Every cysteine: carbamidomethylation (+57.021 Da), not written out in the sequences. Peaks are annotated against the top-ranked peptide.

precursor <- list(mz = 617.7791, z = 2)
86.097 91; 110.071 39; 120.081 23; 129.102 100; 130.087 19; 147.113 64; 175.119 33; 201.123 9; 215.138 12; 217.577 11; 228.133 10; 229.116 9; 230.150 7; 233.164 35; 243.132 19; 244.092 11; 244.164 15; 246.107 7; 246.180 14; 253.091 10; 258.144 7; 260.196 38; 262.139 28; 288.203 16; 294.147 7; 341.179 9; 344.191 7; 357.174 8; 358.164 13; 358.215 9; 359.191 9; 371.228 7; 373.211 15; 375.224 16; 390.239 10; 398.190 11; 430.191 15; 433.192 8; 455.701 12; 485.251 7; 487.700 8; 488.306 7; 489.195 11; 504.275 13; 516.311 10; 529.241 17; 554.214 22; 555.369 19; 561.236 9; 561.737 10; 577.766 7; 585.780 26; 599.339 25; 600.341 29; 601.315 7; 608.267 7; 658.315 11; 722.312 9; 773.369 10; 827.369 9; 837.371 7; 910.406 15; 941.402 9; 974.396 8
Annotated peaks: 147.11 = y1, 294.15 = y2, 608.27 = y5, 722.31 = y6, 430.19 = y7^2, 974.40 = y8, 487.70 = y8^2, 561.24 = y9^2, 827.37 = b7, 941.40 = b8, 129.10 = y1-H2O, 130.09 = y1-NH3, 230.15 = y2-CH4SO, 344.19 = y3-CH4SO, 658.32 = y6-CH4SO, 398.19 = y7-CH4SO^2, 455.70 = y8-CH4SO^2, 233.16 = a2, 585.78 = precursor-CH4SO^2, 86.10 = Imm-L/I, 110.07 = Imm-H, 120.08 = Imm-F, 561.74 = y9^2+i
Proposed peptides: {"IFDHNEANM(ox)K": "very high"}
Modified residues: oxidation on M9 | Elemental formula: C52H79N15O18S | Calculated monoisotopic mass: 1233.5448 Da | Matched intensity: 49% | Bonds covered: 8 of 9 | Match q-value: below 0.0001 | Organism: Danio rerio

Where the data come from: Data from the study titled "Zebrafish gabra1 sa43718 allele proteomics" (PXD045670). The sample derives from Danio rerio. Sample details: material: whole brain homogenate. Digestion of the proteins employed trypsin. The mass spectrometer used for acquisition was Q Exactive.